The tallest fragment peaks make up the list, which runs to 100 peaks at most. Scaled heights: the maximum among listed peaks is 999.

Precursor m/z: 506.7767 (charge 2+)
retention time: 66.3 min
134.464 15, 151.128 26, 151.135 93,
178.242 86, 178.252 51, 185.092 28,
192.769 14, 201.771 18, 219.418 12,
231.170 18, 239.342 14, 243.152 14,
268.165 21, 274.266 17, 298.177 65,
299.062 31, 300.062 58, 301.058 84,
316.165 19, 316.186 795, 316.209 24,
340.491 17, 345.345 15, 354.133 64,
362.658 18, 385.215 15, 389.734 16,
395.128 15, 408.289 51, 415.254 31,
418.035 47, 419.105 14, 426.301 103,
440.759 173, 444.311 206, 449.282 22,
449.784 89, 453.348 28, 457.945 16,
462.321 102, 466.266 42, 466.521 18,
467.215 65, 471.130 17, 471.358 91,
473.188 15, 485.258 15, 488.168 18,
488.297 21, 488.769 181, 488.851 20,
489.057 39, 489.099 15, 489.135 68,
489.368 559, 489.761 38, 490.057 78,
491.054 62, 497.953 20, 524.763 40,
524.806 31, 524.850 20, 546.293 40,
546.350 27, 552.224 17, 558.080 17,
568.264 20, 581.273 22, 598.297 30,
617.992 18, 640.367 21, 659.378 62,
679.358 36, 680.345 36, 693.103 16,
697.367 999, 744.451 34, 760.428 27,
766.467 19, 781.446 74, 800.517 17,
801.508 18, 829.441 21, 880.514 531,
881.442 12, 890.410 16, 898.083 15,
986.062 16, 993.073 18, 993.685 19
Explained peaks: 298.18 -> y3-18; 316.19 -> y3; 415.25 -> y4; 581.27 -> b6-17; 598.30 -> b6; 640.37 -> y7; 679.36 -> b7-18; 680.35 -> b7-17; 697.37 -> b7; 881.44 -> b9
Peptide candidates:
#1 QPFPGAVPSL | 90%
Explained intensity: 33% | Source protein: Membrane-bound acylglycerophosphatidylinositol O-acyltransferase MBOAT7 (MBOAT7, Q96N66) | Protein positions: 179-188 | Measured neutral mass: 1011.539 Da
Probably mixed in: APVPTTTLVL (2+), giving 231.17 -> y2; 268.17 -> b3; 466.27 -> b5; 546.35 -> y5; 744.45 -> y7; 781.45 -> b8; 880.51 -> b9

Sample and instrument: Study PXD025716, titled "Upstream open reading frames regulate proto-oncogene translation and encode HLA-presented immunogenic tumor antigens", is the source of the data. Organism: Homo sapiens. Experimental condition: material: CD34-enriched hematopoietic progenitor cells from mobilized blood; clinical group: benign (no hematological malignancy); extract: HLA class I peptides (W6/32 immunoaffinity); method: nano-LC-MS/MS, Orbitrap Fusion Lumos, CID, positive. Digestion enzyme: none used. How were the ions fragmented? By CID.